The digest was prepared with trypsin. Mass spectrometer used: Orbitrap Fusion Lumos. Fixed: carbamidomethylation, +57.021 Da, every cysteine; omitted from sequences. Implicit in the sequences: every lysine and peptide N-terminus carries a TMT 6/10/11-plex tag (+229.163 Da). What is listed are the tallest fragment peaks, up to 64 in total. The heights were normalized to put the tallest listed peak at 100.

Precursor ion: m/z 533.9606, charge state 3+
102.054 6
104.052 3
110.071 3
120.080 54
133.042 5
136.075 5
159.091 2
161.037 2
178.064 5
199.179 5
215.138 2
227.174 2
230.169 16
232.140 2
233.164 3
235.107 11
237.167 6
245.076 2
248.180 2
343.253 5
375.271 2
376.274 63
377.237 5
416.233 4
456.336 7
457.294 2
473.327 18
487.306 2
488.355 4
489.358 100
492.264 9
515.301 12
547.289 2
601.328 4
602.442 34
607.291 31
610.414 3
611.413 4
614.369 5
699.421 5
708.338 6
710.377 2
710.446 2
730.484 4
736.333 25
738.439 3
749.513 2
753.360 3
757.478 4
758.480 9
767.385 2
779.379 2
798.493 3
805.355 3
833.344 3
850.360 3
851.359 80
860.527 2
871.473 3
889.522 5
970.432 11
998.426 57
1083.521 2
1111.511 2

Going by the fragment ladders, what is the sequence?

From precursor m/z 533.9606 and charge 3+, the neutral mass comes to 1598.860 Da.

Start at 19.018 (water plus a proton) and follow the y series from the C-terminus:
y1 376.274: +357.256 = K(+229.16)
y2 489.358: +113.084 = L/I
y3 602.442: +113.084 = L/I
y4 749.513: +147.071 = F
Intact peptide (MH+) less the final y ion: 850.35 = a gap, not read here

Starting from a proton (1.007), the b series reads from the N-terminus:
b1 377.237: +376.230 = F with the terminal +229.16
b2 492.264: +115.027 = D
b3 607.291: +115.027 = D
b4 736.333: +129.042 = E
b5 851.359: +115.026 = a mass that would fit D
b6 998.426: +147.067 = F
b7 1111.511: +113.085 = L/I
The last b ion falls 470.35 short of MH+ minus water, which corresponds to maybe K(+229.16) + L/I; order not shown

The steps fix FDDE<gap 115.026>FLLK, where a mass stands for residues that they leave open. L stands for leucine or isoleucine, which have the same mass.

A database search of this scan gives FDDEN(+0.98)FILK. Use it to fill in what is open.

The gap of 115.026 is N(+0.98), calculated 115.027.
Peptide mass: 1598.860 Da (calculated).

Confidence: 99%
Explained peaks:
* 102.054 = immonium E
* 120.080 = immonium F
* 199.179 = int IL-CO
* 227.174 = int IL
* 230.169 = tag ion
* 245.076 = int DE
* 376.274 = y1
* 377.237 = b1
* 489.358 = y2
* 492.264 = b2
* 602.442 = y3
* 607.291 = b3
* 708.338 = a4
* 736.333 = b4
* 749.513 = y4
* 833.344 = b5-H2O
* 851.359 = b5
* 970.432 = a6
* 998.426 = b6
* 1083.521 = a7
* 1111.511 = b7